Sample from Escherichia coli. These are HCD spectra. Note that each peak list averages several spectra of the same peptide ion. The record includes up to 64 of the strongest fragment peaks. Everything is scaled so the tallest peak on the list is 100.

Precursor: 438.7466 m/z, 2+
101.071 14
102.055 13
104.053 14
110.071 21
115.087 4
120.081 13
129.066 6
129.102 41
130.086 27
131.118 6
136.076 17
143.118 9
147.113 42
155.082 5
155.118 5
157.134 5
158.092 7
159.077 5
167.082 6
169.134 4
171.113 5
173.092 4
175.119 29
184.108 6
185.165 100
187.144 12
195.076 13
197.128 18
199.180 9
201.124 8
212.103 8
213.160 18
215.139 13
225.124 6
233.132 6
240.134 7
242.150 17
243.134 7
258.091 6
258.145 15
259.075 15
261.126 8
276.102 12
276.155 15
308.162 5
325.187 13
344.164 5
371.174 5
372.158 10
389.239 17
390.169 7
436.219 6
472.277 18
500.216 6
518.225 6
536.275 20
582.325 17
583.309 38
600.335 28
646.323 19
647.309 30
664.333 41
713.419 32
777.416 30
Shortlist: {"VLQM[Oxidation]LEK": 0.99}
Theoretical neutral mass: 875.4786 Da; Share of listed intensity explained: 64%; Bonds covered: 6 of 6; From protein: Chaperone protein HtpG (htpG, P0A6Z3); Location: 356-362; Protein's organism: Escherichia coli
Ion assignments: imm Q (101.07), imm E (102.06), imm M (104.05), y1-H2O+ (129.10), y1-NH3+ (130.09), y1+ (147.11), a2+ (185.17), b2+ (213.16), int(LE-CO) (215.14), int(LE-H2O) (225.12), int(M[Oxidation]L-CO) (233.13), int(LQ) (242.15), int(LE) (243.13), y2-H2O+ (258.15), int(M[Oxidation]L) (261.13), int(QM[Oxidation]) (276.10), y2+ (276.16), int(M[Oxidation]LE-H2O) (372.16), y3+ (389.24), int(M[Oxidation]LE) (390.17), y4-CH4SO+ (472.28), int(QM[Oxidation]LE) (518.23), y4+ (536.28), y5-CH4SO+ (600.34), y5-H2O+ (646.32), y5-NH3+ (647.31), y5+ (664.33), y6-CH4SO+ (713.42), y6+ (777.42)